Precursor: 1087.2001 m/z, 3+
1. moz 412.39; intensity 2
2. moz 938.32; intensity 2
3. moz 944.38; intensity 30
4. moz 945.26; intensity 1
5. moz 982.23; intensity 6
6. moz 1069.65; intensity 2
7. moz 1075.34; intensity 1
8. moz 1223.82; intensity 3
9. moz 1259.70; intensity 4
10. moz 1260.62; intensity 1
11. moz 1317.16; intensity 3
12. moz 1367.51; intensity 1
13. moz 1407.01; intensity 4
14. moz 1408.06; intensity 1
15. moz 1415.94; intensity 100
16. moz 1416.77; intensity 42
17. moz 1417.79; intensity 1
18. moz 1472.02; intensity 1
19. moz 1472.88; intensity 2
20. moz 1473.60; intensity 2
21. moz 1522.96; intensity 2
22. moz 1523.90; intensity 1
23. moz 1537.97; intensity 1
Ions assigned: 1415.94 [y27^2], 944.38 [y27^3], 1522.96 [y29^2], 412.39 [b4-18]
Candidates, best first:
1. NTTIPTNASQTFSTAADNQSAVTVHVLQ[Deamidated]GER 0.15
2. NTTIPTNASQ[Deamidated]TFSTAADNQSAVTVHVLQGER 0.15
3. NTTIPTN[Deamidated]ASQTFSTAADNQSAVTVHVLQGER 0.15
4. NTTIPTNASQTFSTAADN[Deamidated]QSAVTVHVLQGER 0.10
5. other 0.45
The peaks do not settle the modification site.
Measured neutral mass: 3258.578 Da

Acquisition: Organisms in this study: Bathymodiolus thermophilus and Bathymodiolus azoricus. Protease for the digest: trypsin. Low-resolution MS/MS; allow 0.5 m/z on fragment masses.